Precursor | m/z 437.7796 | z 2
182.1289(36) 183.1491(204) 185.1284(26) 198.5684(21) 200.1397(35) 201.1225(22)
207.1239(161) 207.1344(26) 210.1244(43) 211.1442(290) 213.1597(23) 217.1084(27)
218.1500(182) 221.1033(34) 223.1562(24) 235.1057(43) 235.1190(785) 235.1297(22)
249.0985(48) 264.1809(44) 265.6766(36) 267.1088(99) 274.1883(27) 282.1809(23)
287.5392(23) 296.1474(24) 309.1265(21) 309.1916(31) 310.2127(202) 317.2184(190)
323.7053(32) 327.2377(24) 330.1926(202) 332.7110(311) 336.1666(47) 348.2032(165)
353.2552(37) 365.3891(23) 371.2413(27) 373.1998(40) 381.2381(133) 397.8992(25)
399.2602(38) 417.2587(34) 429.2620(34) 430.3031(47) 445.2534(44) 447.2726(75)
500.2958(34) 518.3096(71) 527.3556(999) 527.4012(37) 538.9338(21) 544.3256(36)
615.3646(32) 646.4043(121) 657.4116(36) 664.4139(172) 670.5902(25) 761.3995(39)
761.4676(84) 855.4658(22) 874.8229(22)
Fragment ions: 218.15 -> y(2)+, 317.22 -> y(3)+, 430.30 -> y(4)+, 527.36 -> y(5)+, 264.18 -> y(5)++, 664.41 -> y(6)+, 332.71 -> y(6)++, 761.47 -> y(7)+, 381.24 -> y(7)++, 211.14 -> b(2)+, 348.20 -> b(3)+, 445.25 -> b(4)+, 657.41 -> b(6)+, 200.14 -> y(2)-H2O+, 201.12 -> y(2)-NH3+, 330.19 -> b(3)-H2O+, 183.15 -> a(2)+, 417.26 -> a(4)+, 429.26 -> parent-NH3++, 207.12 -> internal PH-CO, 213.16 -> internal IV, 235.12 -> internal PH, 310.21 -> internal PIV, 447.27 -> internal HPIV, 544.33 -> internal PHPIV, 615.36 -> internal PHPIVA
Sequence: IPHPIVAK, 0.99
Modifications: none; Elemental formula: C42H71N11O9; Precursor error: +1.2 ppm; Bond coverage: 6 of 7; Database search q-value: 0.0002; From protein: Small ribosomal subunit protein uS5 (rpsE, Q8KAI8); Location: 86-93; Protein's organism: Chlorobaculum tepidum; Measured neutral mass: 873.545 Da; Order taken from the database: A7-K8

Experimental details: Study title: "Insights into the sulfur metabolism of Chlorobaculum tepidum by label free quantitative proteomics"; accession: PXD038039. Origin (species): Chlorobaculum tepidum TLS. Experimental condition: material: whole cell lysate; time: 20 hours post incubation. Proteins were digested with trypsin. Fragmented by HCD.